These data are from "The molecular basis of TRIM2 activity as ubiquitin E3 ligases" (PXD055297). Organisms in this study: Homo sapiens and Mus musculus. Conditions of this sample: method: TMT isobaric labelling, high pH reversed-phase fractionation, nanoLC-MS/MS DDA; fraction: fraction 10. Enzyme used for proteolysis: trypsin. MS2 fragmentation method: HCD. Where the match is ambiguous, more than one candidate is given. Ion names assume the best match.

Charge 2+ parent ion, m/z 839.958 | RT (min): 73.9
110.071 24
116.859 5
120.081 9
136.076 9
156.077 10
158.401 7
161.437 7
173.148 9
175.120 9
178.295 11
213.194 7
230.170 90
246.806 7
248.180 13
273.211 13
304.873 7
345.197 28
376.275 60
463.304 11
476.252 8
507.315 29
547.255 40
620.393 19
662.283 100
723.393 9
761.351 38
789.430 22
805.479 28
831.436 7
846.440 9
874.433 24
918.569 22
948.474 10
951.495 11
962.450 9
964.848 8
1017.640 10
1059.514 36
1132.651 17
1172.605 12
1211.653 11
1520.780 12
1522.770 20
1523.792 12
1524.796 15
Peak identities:
| m/z | ion |
|---|---|
| 376.275 | y_1 |
| 507.315 | y_2 |
| 805.479 | y_5 |
| 918.569 | y_6 |
| 1017.640 | y_7 |
| 1132.651 | y_8 |
| 345.197 | b_1 |
| 547.255 | b_3 |
| 662.283 | b_4 |
| 761.351 | b_5 |
| 874.433 | b_6 |
| 1059.514 | b_8 |
| 1172.605 | b_9 |
| 846.440 | a_6 |
| 831.436 | precursor-NH3++ |
| 230.170 | intact tag |
Rank 1: [TMT6plex]-DSDDVLGQIMK[TMT6plex]
Confidence: 99%
Modifications: a TMT 6/10/11-plex tag on the N-terminus and a TMT 6/10/11-plex tag on K11 | Monoisotopic mass: 1677.9013 Da | Matched intensity: 63% | Bonds covered: 8 of 10 | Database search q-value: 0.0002 | From protein: Protein timeless homolog (Timeless, Q9R1X4) | Organism: Mus musculus | Measured neutral mass: 1677.901 Da